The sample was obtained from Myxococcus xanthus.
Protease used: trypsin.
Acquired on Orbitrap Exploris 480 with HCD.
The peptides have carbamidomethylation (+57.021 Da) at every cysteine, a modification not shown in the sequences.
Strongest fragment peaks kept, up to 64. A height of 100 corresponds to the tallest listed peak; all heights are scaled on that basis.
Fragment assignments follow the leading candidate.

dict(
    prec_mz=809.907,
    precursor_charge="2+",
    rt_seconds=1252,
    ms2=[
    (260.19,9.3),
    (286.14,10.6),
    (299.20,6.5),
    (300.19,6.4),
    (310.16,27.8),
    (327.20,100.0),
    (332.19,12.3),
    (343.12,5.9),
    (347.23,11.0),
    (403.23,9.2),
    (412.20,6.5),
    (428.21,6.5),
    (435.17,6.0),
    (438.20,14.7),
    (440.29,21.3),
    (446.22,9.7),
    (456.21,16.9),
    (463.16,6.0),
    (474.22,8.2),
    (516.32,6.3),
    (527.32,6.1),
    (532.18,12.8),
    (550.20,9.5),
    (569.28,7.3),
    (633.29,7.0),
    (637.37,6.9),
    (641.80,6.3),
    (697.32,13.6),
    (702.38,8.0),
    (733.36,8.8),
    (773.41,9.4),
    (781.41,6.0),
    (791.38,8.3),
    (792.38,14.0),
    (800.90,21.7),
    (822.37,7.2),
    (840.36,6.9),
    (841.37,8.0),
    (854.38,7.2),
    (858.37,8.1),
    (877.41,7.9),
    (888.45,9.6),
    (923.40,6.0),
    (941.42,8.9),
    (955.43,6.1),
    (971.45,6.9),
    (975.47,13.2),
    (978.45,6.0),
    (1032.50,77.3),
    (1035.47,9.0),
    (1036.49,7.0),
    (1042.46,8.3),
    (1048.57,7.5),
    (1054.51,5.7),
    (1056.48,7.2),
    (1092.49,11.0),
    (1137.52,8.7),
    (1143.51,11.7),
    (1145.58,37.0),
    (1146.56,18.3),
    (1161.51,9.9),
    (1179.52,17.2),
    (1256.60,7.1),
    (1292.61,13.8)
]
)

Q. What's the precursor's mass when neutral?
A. The value is 1617.799 Da, the product of (m/z − 1.00728) and 2.

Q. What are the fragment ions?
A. y5 at 733.36, y7 at 877.41, y8 at 978.45, y9 at 1035.47, y10 at 1092.49, y11 at 1179.52, y12 at 1292.61, b3 at 327.20, b4 at 440.29, b5 at 527.32, y11-H2O at 1161.51, b9-H2O at 781.41, a3 at 299.20, parent-H2O++ at 800.90, int. VIS at 300.19

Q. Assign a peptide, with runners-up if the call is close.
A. NIVISGGTGSGK[+226.0776]TTT
Estimated confidence: 0.90
Other candidates: none

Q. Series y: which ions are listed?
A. y5, y7, y8, y9, y10, y11 and y12.

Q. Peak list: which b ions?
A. b3, b4 and b5.